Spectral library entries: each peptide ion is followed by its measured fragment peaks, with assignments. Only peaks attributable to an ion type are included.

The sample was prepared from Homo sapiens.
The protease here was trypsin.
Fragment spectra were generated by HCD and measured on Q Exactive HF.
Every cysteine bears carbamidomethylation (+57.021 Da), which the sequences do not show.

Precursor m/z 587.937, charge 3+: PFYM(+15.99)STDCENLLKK
129.102 | 79 "y1-H2O"
130.086 | 25 "y1-NH3"
133.043 | 29 "imm(C(cam))"
136.076 | 35 "imm(Y)"
147.113 | 34 "y1"
200.139 | 7 "internal NL-CO"
217.134 | 100 "a2"
228.134 | 9 "internal NL"
235.074 | 7 "internal M(+15.99)S"
242.186 | 17 "internal LK"
244.093 | 7 "internal EN"
245.128 | 50 "b2"
257.197 | 11 "y2-H2O"
275.208 | 44 "y2"
283.144 | 22 "internal FY-CO"
290.081 | 7 "internal CE"
311.106 | 17 "internal YM(+15.99)"
311.140 | 9 "internal FY"
341.218 | 8 "internal NLL"
357.176 | 8 "internal ENL"
388.292 | 26 "y3"
404.123 | 9 "internal CEN"
408.192 | 36 "b3"
452.749 | 17 "y7++"
458.174 | 7 "internal FYM(+15.99)"
501.377 | 15 "y4"
517.206 | 8 "internal CENL"
555.228 | 40 "b4"
598.391 | 7 "y5-NH3"
604.308 | 8 "y10++"
615.419 | 30 "y5"
624.247 | 7 "b5-H2O"
642.258 | 9 "b5"
645.823 | 12 "y11-CH4SO++"
677.822 | 12 "y11++"
744.462 | 22 "y6"
759.353 | 12 "y12++"
832.888 | 6 "y13++"
858.335 | 23 "b7"
887.471 | 6 "y7-NH3"
904.493 | 29 "y7"
1019.523 | 29 "y8"
1120.570 | 11 "y9"
1207.599 | 31 "y10"
1290.640 | 7 "y11-CH4SO"
Probability: 90%

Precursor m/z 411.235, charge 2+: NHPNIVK
70.066 | 4 "imm(P)"
72.081 | 80 "imm(V)"
84.081 | 27 "imm(K-NH3)"
86.097 | 31 "imm(L/I)"
87.056 | 4 "a1"
101.108 | 1 "imm(K)"
110.072 | 30 "imm(H)"
129.102 | 34 "y1-H2O"
130.086 | 39 "y1-NH3"
147.113 | 57 "y1"
212.103 | 33 "internal PN"
224.114 | 21 "a2"
228.134 | 2 "internal NI"
228.171 | 2 "y2-H2O"
235.083 | 85 "b2-NH3"
246.181 | 13 "y2"
252.109 | 100 "b2"
285.686 | 1 "y5++"
325.187 | 48 "internal PNI"
331.151 | 2 "b3-H2O"
349.162 | 2 "b3"
354.213 | 15 "y6++"
359.265 | 5 "y3"
402.722 | 13 "p-NH3++"
424.256 | 14 "internal PNIV"
446.179 | 5 "b4-NH3"
462.245 | 2 "internal HPNI"
463.205 | 21 "b4"
473.307 | 3 "y4"
548.294 | 8 "a5"
553.335 | 1 "y5-NH3"
559.262 | 6 "b5-NH3"
570.361 | 47 "y5"
576.289 | 20 "b5"
658.328 | 1 "b6-NH3"
675.355 | 2 "b6"
Probability: 99%